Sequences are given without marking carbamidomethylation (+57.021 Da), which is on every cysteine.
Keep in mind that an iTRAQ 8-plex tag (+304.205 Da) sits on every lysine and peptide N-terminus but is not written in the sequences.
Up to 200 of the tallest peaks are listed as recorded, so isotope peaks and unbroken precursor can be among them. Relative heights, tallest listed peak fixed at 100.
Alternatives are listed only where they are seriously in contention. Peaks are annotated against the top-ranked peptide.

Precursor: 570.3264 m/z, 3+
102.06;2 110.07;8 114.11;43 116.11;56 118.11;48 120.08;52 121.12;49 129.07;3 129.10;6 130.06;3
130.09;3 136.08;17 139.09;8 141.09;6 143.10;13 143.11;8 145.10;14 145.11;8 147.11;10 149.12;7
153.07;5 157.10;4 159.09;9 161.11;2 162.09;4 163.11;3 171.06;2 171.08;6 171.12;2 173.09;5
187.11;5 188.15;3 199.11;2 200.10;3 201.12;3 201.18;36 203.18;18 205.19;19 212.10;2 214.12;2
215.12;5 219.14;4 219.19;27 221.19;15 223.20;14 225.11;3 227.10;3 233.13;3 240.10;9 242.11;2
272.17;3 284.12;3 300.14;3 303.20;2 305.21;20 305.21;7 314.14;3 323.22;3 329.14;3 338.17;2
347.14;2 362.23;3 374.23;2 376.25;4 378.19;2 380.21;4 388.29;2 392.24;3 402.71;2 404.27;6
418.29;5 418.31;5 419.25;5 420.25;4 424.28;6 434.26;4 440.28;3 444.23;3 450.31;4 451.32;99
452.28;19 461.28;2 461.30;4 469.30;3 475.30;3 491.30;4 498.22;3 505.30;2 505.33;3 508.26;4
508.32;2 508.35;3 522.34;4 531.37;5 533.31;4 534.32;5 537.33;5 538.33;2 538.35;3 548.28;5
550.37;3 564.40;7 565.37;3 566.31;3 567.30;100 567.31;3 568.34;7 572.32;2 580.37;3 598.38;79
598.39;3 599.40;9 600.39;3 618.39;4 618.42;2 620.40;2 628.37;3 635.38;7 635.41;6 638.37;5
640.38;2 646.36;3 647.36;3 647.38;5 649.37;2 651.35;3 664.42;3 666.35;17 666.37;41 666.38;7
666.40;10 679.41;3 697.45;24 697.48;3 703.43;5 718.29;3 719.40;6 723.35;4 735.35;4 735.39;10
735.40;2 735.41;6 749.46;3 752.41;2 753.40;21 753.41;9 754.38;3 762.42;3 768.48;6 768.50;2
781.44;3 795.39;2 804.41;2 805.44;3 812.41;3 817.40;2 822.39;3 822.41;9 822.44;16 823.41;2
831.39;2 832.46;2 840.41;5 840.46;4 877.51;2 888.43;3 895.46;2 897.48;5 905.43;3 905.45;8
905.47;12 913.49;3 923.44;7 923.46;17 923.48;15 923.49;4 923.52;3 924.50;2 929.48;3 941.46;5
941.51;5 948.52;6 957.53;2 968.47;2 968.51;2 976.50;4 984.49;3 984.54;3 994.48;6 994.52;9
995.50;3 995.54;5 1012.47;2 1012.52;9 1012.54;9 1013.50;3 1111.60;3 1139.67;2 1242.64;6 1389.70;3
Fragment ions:
* 567.30 = b2
* 451.32 = y1
* 598.38 = y2
* 116.11 = reporter ion
* 121.12 = reporter ion
* 118.11 = reporter ion
* 114.11 = reporter ion
* 697.45 = y3
* 305.21 = intact tag
* 452.28 = b1
* 822.44 = b5-H2O
* 923.48 = b6-H2O
* 735.39 = b4-H2O
* 1012.52 = b7
* 753.41 = b4
* 994.52 = b7-H2O
* 666.38 = b3
* 424.28 = a1
* 768.48 = y4
* 638.37 = a3
* 840.46 = b5
* 580.37 = y2-H2O
* 1111.60 = b8
Ranked matches:
#1 FDVSSTAVFK (99%)
Precursor error: -4.9 ppm | Protein: PH domain-containing protein (NIBAN2, A0ABI7ZUD5) | Species: Felis catus | Measured neutral mass: 1707.957 Da | Residues the ladder does not order: none

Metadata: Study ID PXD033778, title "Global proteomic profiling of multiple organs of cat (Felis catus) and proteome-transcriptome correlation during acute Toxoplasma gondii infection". organism=Felis catus. Experimental condition: time: 7 days post-infection. The sample was digested using trypsin. MS used: TripleTOF 5600.